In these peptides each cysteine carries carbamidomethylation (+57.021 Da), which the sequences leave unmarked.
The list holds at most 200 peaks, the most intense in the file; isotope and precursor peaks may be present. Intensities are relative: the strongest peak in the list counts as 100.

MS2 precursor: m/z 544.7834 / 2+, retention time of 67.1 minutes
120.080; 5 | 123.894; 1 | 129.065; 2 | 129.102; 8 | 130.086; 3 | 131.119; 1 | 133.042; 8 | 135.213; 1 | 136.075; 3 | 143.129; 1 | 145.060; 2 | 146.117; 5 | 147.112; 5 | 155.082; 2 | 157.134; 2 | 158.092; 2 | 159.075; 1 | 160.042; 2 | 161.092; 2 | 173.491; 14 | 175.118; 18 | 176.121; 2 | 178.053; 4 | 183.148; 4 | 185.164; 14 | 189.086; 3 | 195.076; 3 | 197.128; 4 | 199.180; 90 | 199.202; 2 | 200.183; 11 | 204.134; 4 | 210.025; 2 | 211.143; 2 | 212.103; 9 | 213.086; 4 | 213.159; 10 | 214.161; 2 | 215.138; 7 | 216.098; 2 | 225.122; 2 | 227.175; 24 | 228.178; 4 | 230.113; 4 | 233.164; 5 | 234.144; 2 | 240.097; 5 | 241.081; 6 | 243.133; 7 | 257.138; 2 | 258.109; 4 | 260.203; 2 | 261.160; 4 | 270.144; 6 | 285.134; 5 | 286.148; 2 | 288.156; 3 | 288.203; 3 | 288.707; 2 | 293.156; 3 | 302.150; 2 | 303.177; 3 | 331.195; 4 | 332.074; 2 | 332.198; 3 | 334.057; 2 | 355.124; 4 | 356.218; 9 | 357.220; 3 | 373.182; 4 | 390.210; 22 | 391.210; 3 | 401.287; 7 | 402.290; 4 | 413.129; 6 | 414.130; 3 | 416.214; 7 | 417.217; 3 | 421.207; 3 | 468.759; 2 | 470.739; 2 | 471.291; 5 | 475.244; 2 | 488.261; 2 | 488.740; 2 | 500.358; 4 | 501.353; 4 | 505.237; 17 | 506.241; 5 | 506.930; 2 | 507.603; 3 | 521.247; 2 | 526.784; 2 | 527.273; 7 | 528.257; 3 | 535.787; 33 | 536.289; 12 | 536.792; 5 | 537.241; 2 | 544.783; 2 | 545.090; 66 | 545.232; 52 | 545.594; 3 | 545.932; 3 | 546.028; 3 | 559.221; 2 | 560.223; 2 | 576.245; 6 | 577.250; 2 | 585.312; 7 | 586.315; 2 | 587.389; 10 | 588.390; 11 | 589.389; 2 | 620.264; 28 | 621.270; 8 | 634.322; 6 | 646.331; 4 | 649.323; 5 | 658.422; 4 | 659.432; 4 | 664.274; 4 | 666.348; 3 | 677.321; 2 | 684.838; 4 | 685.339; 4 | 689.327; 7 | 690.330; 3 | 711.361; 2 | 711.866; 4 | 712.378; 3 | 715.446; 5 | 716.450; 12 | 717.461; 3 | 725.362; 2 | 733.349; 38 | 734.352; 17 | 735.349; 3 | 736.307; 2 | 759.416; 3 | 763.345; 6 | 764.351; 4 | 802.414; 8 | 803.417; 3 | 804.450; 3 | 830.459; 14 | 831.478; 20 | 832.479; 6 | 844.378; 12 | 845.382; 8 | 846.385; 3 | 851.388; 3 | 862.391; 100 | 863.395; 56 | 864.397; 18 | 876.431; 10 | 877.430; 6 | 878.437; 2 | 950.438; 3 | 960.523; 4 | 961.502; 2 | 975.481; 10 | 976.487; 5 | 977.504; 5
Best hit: LIELDDSQR
How sure: 99%
Error: +1.2 ppm | Explained intensity: 44% | Cleavages seen: 8 of 8 | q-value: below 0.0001 | From protein: DENN domain-containing protein 4C (Dennd4c, A6H8H2) | Location: 673-681 | Order taken from the database: none
Labelled peaks: 862.391 is y(7), 199.180 is a(2), 863.395 is y(7) isotope, 733.349 is y(6), 620.264 is y(5), 227.175 is b(2), 390.210 is y(3), 864.397 is y(7) 2nd isotope, 175.118 is y(1), 505.237 is y(4), 734.352 is y(6) isotope, 844.378 is y(7)-H2O, 200.183 is a(2) isotope, 975.481 is y(8), 356.218 is b(3), 621.270 is y(5) isotope, 845.382 is y(7)-H2O isotope, 215.138 is IE-CO internal, 243.133 is IE internal, 976.487 is y(8) isotope, 506.241 is y(4) isotope, 228.178 is b(2) isotope, 373.182 is y(3)-NH3, 391.210 is y(3) isotope, 846.385 is y(7)-H2O 2nd isotope, 303.177 is y(2), 357.220 is b(3) isotope, 735.349 is y(6) 2nd isotope, 158.092 is y(1)-NH3, 544.783 is prec^2, 225.122 is IE-H2O internal, 216.098 is SQ internal, 286.148 is y(2)-NH3, 176.121 is y(1) isotope

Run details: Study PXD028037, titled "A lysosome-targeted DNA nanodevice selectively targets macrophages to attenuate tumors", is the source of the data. Sample species: Mus musculus. Enzyme: trypsin. Tandem mass spectra were obtained on Orbitrap Fusion Lumos by means of HCD fragmentation.